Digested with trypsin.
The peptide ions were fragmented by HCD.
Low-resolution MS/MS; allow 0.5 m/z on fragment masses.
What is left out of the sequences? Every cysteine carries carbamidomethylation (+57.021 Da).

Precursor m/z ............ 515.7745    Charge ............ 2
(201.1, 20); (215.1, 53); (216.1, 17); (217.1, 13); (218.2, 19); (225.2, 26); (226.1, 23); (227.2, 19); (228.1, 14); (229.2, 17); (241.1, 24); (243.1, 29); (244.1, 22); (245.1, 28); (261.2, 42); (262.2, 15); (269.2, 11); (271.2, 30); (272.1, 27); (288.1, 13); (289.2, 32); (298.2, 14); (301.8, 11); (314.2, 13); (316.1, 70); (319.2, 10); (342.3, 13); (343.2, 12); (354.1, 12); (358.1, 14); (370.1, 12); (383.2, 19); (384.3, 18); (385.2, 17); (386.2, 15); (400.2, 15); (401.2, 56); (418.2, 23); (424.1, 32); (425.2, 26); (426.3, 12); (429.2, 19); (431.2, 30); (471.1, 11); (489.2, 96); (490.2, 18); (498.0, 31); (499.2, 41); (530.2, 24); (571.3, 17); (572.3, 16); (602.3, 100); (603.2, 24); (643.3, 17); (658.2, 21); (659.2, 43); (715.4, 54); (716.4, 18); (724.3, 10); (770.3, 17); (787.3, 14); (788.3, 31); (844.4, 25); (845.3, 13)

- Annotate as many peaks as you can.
  602.3 (y6) | 489.2 (y5) | 316.1 (b3) | 715.4 (y7) | 289.2 (y3) | 271.2 (y3-H2O) | 245.1 (y5++) | 844.4 (y8) | 603.2 (y6 iso1) | 418.2 (y4) | 201.1 (y2-NH3) | 429.2 (b4) | 218.2 (y2) | 716.4 (y7 iso1) | 490.2 (y5 iso1) | 400.2 (y4-H2O) | 298.2 (b3-H2O) | 845.3 (y8 iso1) | 288.1 (a3) | 301.8 (y6++) | 724.3 (b7-H2O)

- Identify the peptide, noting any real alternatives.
  ADELIAEAAK (confidence 0.99)